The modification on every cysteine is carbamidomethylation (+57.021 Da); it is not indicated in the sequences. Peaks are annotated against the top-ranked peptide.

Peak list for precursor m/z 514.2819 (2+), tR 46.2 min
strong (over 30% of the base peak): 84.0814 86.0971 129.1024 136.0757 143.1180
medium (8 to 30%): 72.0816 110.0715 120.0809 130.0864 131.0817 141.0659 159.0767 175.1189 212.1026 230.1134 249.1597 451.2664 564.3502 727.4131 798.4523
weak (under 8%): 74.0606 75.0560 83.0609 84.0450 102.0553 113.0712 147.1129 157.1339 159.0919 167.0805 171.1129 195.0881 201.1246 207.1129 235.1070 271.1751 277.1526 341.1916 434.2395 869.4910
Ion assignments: 175.1189 [y1 +R] | 451.2664 [y3 +YI] | 564.3502 [y4 +I] | 727.4131 [y5 +Y] | 798.4523 [y6 +A] | 869.4910 [y7 +A] | 159.0767 [b2 +AS] | 230.1134 [b3 +A] | 271.1751 [y2-NH3] | 434.2395 [y3-NH3] | 141.0659 [b2-H2O] | 212.1026 [b3-H2O] | 131.0817 [a2] | 207.1129 [internal AY-CO] | 235.1070 [internal AY] | 249.1597 [internal YI-CO] | 277.1526 [internal YI] | 86.0971 [immonium L/I] | 136.0757 [immonium Y]
Sequence: ASAAYIYIR
Chance of being right: 99%
Modifications: none
Precursor error: -0.6 ppm
Protein: NADH dehydrogenase [ubiquinone] flavoprotein 1, mitochondrial (At5g08530, Q9FNN5)
Location: 174-182
Taxon: Arabidopsis thaliana
Observed mass: 1026.549 Da

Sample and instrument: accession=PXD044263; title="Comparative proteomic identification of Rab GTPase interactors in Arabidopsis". Origin (species): Arabidopsis thaliana. Recorded for this sample: strain: Col-0; material: roots; treatment: naphthyl acetic acid; dose: 5 µM; time: 3 days after treatment (17 days growth); medium: 0.3x Murashige and Skoog, 1% sucrose, liquid; extract: anti-GFP co-immunoprecipitation of crosslinked microsomes. The peptides come from proteins digested with trypsin. The data come from Q Exactive.